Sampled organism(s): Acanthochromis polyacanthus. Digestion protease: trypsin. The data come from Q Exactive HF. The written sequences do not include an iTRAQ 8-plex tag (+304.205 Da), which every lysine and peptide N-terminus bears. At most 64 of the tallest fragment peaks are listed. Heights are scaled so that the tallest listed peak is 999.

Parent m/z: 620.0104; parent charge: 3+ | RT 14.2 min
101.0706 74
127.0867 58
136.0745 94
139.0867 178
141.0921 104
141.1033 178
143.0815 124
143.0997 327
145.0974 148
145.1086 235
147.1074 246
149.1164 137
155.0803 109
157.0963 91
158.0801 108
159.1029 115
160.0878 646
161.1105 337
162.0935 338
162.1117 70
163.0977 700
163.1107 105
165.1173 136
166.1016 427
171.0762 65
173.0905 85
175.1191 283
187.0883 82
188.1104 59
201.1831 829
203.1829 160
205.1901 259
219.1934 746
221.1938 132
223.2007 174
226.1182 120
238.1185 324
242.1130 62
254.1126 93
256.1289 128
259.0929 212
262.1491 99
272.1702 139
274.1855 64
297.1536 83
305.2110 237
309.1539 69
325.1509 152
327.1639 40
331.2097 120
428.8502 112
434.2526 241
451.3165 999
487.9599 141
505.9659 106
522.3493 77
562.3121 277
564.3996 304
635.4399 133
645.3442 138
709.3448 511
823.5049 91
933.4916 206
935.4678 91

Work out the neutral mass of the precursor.
(m/z − 1.00728) × 3 = 1857.009 Da.

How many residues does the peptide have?
12 amino acid residues.

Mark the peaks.
101.0706 immonium Q | 305.2110 whole tag | 434.2526 b1 | 451.3165 y1 | 562.3121 b2 | 564.3996 y2 | 635.4399 y3 | 645.3442 b3-CH4SO | 709.3448 b3

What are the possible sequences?
EQM[Oxidation]PGTASTAIK, confident

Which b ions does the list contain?
b1, b2 and b3.

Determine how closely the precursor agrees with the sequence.
m/z (calc) = 620.0115; error = -1.8 ppm.

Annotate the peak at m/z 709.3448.
Assignment for m/z 709.3448: b3, i.e. the first 3 residues (EQM), charge 1+.